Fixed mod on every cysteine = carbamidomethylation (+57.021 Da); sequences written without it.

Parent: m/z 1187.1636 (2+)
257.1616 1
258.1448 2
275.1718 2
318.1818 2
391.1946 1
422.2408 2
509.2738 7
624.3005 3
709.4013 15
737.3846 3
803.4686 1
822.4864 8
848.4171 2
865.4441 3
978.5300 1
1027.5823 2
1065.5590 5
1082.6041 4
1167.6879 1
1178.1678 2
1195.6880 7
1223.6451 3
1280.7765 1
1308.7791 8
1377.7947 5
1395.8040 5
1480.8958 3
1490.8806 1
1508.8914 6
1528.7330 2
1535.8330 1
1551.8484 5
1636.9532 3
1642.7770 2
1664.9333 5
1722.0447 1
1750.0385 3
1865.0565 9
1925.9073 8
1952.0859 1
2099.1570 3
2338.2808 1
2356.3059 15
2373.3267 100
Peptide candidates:
  RPQVLDIPYLLSIQLDSFQK | very high
Modifications: none
Chemical formula: C110H177N27O31
Theoretical neutral mass: 2372.3104 Da
Bonds covered: 12 of 19
Measured neutral mass: 2372.313 Da
Order not fixed by the main ion series: R1-D6, P8-Y9, Q19-K20
Interpreted peaks: 257.1616: y2-H2O; 258.1448: y2-NH3; 275.1718: y2; 422.2408: y3; 509.2738: y4; 624.3005: y5; 709.4013: b6; 737.3846: y6; 822.4864: b7; 848.4171: y7-NH3; 865.4441: y7; 978.5300: y8; 1065.5590: y9; 1082.6041: b9; 1167.6879: a10; 1178.1678: parent-H2O++; 1195.6880: b10; 1280.7765: a11; 1308.7791: b11; 1377.7947: b12-H2O; 1395.8040: b12; 1480.8958: a13; 1490.8806: b13-H2O; 1508.8914: b13; 1551.8484: y13; 1636.9532: b14; 1664.9333: y14; 1722.0447: a15; 1750.0385: b15; 1865.0565: b16; 1952.0859: b17; 2099.1570: b18; 2373.3267: parent

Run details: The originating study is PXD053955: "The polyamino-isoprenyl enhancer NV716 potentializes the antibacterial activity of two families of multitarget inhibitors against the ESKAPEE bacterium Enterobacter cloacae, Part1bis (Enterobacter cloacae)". In terms of species, the sample is from Enterobacter cloacae. Conditions of this sample: strain: ATCC 23355; material: cell lysate; extract: streptavidin enrichment of click-labelled proteins. Digestion protease: trypsin. The instrument was Q Exactive Plus. These are deconvoluted peaks, so an ion of higher charge, the precursor included, can appear at its 1+ m/z.